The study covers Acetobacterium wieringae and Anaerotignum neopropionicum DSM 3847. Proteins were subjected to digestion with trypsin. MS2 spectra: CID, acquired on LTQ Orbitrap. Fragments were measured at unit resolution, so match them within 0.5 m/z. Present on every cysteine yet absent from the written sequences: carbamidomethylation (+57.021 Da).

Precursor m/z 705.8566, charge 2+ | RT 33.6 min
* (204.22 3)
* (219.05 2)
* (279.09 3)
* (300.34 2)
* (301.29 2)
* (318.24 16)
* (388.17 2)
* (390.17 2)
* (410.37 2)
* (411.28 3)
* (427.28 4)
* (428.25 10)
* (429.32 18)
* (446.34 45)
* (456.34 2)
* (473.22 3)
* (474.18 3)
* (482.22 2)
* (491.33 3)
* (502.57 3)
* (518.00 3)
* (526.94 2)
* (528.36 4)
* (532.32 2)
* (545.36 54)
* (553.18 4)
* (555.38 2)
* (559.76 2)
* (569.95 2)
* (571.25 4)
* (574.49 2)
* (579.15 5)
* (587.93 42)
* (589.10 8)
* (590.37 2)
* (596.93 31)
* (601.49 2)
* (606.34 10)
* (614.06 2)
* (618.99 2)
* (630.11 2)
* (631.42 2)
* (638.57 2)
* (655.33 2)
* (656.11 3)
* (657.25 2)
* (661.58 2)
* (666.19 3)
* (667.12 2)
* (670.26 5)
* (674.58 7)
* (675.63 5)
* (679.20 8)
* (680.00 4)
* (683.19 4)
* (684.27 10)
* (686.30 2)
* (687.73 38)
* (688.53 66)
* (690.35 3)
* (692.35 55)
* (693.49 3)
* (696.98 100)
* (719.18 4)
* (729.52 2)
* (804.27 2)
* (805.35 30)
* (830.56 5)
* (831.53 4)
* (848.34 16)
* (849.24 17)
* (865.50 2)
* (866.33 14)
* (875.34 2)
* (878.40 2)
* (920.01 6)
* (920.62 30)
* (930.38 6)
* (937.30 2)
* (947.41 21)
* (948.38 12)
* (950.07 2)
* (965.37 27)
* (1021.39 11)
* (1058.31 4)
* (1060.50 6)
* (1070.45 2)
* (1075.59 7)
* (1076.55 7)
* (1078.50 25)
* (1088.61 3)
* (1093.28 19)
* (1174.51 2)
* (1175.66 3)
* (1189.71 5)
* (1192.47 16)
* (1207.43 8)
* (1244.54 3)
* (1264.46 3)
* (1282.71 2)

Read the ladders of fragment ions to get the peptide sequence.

A precursor at m/z 705.8566 with charge 2+ means a neutral mass of 1409.699 Da.

y series, read from the C-terminus, beginning at water plus a proton (19.018):
y2 204.22: +185.20 = a gap that could be A + N, or G + K/Q
y3 318.24: +114.02 = N
y4 446.34: +128.10 = K/Q
y5 545.36: +99.02 = V
y6 692.35: +146.99 = F
y7 805.35: +113.00 = L/I
y8 920.62: +115.27 = D
y9 1021.39: +100.77 = T
y10 1078.50: +57.11 = G
y11 1192.47: +113.97 = N
Delta mass, final y ion to intact peptide (MH+): 218.24 = a gap that could be A + F, or A + M(+15.99), or M + S

Take a proton (1.007) as the start and read the b series from the N-terminus:
b 390.17: +389.16 = a gap (residues unknown)
b 491.33: +101.16 = T
b 606.34: +115.01 = D
b 719.18: +112.84 = L/I
b 866.33: +147.15 = F
b 965.37: +99.04 = V
b 1093.28: +127.91 = K/Q
b 1207.43: +114.15 = N
b 1264.46: +57.03 = G
Last b -> MH+ - H2O (whole peptide): 128.24 = K/Q

Combined: [gap 218.24]NGTDLFV(K/Q)NG(K/Q). These steps give only the mass of each gap. Read L as L or I.

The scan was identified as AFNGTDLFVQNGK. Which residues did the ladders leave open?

218.24 = AF (calculated 218.106)
Total: 1409.694 Da calculated, 1409.699 Da from the precursor.

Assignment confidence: confident, 99%
Peaks accounted for:
  204.22 y2
  318.24 y3
  390.17 b4
  428.25 y4-H2O
  446.34 y4
  473.22 b5-H2O
  491.33 b5
  545.36 y5
  596.93 y11^2
  606.34 b6
  692.35 y6
  693.49 y6 iso1
  696.98 p-H2O^2
  719.18 b7
  805.35 y7
  848.34 b8-H2O
  849.24 b8-NH3
  866.33 b8
  920.62 y8
  947.41 b9-H2O
  965.37 b9
  1021.39 y9
  1060.50 y10-H2O
  1075.59 b10-H2O
  1078.50 y10
  1093.28 b10
  1192.47 y11
  1207.43 b11
  1264.46 b12